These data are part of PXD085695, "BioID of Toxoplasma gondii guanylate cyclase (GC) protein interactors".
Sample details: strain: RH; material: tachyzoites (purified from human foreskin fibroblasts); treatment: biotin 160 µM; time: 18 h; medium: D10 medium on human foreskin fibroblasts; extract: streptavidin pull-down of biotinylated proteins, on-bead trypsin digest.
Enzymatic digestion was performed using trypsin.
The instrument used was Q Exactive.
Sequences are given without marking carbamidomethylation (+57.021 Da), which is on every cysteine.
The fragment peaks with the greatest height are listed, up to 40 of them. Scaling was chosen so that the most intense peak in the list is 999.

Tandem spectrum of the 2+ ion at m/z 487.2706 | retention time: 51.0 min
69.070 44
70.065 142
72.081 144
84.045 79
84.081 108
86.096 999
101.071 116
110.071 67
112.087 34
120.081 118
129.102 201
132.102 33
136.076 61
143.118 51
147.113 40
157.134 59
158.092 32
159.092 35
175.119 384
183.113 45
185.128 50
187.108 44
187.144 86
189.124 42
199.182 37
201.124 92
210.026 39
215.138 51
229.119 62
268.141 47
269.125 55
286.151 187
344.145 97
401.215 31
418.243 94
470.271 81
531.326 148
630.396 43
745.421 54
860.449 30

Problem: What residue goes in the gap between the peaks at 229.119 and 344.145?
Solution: Observed difference: 115.026. Matching residue: aspartate (D). Residue mass: 115.027.

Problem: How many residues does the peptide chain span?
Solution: 9 residues in total.

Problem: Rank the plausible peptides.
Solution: {"IDDVLSGVR": "99%"}

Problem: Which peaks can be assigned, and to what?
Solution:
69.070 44 ?
70.065 142 ?
72.081 144 imm V
84.045 79 ?
84.081 108 ?
86.096 999 imm L/I
101.071 116 ?
110.071 67 ?
112.087 34 imm R-NH3
120.081 118 ?
129.102 201 ?
132.102 33 ?
136.076 61 ?
143.118 51 ?
147.113 40 ?
157.134 59 ?
158.092 32 y1-NH3
159.092 35 ?
175.119 384 y1
183.113 45 ?
185.128 50 ?
187.108 44 ?
187.144 86 ?
189.124 42 ?
199.182 37 ?
201.124 92 a2
210.026 39 ?
215.138 51 ?
229.119 62 b2
268.141 47 ?
269.125 55 ?
286.151 187 ?
344.145 97 b3
401.215 31 y4-NH3
418.243 94 y4
470.271 81 ?
531.326 148 y5
630.396 43 y6
745.421 54 y7
860.449 30 y8

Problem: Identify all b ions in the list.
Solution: b2 and b3.

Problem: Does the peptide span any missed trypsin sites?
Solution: The peptide contains none.

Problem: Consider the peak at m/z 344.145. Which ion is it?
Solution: The peak at m/z 344.145 belongs to b3, i.e. the first 3 residues (IDD), charge 1+.

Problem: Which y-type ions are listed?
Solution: y1, y4, y5, y6, y7 and y8.